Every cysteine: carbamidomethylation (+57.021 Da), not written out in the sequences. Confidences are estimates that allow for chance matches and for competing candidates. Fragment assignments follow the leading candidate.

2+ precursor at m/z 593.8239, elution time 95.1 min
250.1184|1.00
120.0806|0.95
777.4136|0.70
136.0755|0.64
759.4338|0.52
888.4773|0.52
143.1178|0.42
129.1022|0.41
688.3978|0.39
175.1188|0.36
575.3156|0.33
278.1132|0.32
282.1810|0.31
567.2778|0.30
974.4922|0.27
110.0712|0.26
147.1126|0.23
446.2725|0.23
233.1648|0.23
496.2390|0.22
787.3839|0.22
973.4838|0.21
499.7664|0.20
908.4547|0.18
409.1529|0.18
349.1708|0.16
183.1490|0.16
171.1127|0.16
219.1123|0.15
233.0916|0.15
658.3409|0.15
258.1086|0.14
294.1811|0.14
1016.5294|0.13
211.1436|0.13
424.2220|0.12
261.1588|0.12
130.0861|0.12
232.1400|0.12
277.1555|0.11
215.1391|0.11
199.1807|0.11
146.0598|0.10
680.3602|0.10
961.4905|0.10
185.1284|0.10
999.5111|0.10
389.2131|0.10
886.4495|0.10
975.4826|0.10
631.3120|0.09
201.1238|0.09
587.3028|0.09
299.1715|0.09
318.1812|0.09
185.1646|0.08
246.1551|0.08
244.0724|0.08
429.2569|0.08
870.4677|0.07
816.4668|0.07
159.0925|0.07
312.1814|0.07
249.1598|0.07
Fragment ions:
* 143.1178 = a2
* 171.1127 = b2
* 175.1188 = y1
* 246.1551 = y2
* 299.1715 = b3
* 446.2725 = y4
* 499.7664 = y9-H2O++
* 575.3156 = y5
* 688.3978 = y6
* 759.4338 = y7
* 870.4677 = y8-H2O
* 888.4773 = y8
* 999.5111 = y9-NH3
* 1016.5294 = y9
Candidates:
  GLQEALETVAR	0.99
Calculated monoisotopic mass: 1185.6354 Da | Precursor error: -1.8 ppm | Matched intensity: 26% | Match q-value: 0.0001 | Source protein: Esterase OVCA2 (Ovca2, Q9D7E3) | Protein positions: 94-104 | Protein's organism: Mus musculus | Neutral mass: 1185.633 Da

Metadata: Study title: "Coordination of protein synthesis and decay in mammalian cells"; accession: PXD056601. The material is from Mus musculus. The protein sample was treated with trypsin for digestion. Fragment spectra were generated by HCD and measured on Orbitrap Exploris 480.